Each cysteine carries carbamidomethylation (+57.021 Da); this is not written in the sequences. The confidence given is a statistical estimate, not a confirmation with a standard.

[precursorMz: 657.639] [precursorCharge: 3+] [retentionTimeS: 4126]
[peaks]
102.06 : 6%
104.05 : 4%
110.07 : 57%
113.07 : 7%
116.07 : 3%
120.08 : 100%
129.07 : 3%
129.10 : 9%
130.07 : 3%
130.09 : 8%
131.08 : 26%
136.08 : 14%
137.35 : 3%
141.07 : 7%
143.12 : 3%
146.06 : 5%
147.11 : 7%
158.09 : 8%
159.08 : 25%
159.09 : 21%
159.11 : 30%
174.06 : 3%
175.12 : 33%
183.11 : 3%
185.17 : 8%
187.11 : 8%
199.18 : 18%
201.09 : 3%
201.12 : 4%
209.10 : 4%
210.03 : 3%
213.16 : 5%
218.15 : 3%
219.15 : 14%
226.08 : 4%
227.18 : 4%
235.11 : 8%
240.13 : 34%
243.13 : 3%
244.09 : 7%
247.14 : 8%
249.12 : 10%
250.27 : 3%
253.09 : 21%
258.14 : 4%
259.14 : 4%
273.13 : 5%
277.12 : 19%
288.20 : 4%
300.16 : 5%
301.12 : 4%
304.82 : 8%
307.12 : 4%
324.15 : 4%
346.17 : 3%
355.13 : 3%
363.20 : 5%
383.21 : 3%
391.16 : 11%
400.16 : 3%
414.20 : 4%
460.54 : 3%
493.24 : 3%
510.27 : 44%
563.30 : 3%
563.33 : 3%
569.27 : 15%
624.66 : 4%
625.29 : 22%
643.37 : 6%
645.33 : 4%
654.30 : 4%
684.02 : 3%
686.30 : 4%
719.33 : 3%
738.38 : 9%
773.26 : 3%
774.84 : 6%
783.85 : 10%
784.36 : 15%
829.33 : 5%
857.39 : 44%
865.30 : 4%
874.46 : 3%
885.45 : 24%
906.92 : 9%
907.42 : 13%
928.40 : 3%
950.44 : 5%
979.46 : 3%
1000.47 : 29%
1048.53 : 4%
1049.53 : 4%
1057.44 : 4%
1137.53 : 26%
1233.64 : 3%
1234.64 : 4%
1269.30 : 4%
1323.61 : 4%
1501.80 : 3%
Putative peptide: ASVFENWHDFLDFSTR
Confidence: 0.99
Modifications: none
Elemental formula: C91H123N23O27
Monoisotopic mass: 1969.8959 Da
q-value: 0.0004
Neutral mass: 1969.895 Da
Residues whose order the peaks leave open: S14-T15
Assigned peaks: 175.12 = y1 | 363.20 = y3 | 510.27 = y4 | 625.29 = y5 | 738.38 = y6 | 885.45 = y7 | 1000.47 = y8 | 1137.53 = y9 | 569.27 = y9++ | 1323.61 = y10 | 719.33 = y11++ | 783.85 = y12++ | 857.39 = y13++ | 906.92 = y14++ | 950.44 = y15++ | 159.08 = b2 | 258.14 = b3 | 158.09 = y1-NH3 | 259.14 = y2-NH3 | 346.17 = y3-NH3 | 493.24 = y4-NH3 | 774.84 = y12-H2O++ | 141.07 = b2-H2O | 240.13 = b3-H2O | 131.08 = a2 | 159.11 = int(SV-CO) | 187.11 = int(SV) | 219.15 = int(VF-CO) | 226.08 = int(EN-H2O) | 235.11 = int(FS) | 244.09 = int(EN) | 247.14 = int(VF) | 249.12 = int(FE-CO) | 253.09 = int(HD) | 277.12 = int(FE) | 324.15 = int(WH) | 391.16 = int(FEN) | 400.16 = int(HDF) | 102.06 = E immonium | 110.07 = H immonium | 120.08 = F immonium | 159.09 = W immonium | 784.36 = y12++ M+1 | 907.42 = y14++ M+1

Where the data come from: Digestion: trypsin. The peptides were measured on Q Exactive.